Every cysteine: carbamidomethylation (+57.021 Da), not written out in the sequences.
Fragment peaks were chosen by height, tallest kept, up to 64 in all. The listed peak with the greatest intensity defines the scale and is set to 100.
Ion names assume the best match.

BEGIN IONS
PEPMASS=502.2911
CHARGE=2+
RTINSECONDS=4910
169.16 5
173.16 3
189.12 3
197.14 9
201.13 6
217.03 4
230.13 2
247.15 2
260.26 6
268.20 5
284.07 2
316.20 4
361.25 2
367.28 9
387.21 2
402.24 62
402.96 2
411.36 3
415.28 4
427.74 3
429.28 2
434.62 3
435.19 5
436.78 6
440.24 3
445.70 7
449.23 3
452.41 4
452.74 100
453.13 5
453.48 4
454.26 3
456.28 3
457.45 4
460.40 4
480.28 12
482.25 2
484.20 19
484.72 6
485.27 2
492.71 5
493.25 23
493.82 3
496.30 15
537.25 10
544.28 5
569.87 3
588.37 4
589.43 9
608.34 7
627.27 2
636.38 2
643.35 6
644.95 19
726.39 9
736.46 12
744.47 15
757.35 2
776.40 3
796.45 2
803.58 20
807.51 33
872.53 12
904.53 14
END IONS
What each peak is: {"260.26": "y2", "361.25": "y3", "460.40": "y4", "589.43": "y5", "736.46": "y6", "807.51": "y7", "904.53": "y8", "452.74": "y8^2+", "197.14": "b2", "268.20": "b3", "415.28": "b4", "544.28": "b5", "643.35": "b6", "744.47": "b7", "872.53": "b8", "726.39": "b7-H2O", "169.16": "a2", "493.25": "p-H2O^2+"}
Putative peptide: VPAFEVTKL
Confidence: 0.99
Next best: none
PTMs: none; Precursor error: -7.3 ppm; Bond coverage: 8 of 8; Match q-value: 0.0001; Protein match: Uncharacterized protein (AB1Y20_017930, A0AB34JM08); Location: 352-360; Neutral mass: 1002.568 Da; Residues the ladder does not order: none

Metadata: The specimen is from Prymnesium parvum. Conditions of this sample: strain: 12B1; material: lyophilized cell pellet; extract: tryptic peptides (urea/SDS lysate). Enzyme: trypsin. The spectra come from Orbitrap Fusion, and fragmentation was by CID. Fragment masses are of low resolution, good to about 0.5 m/z.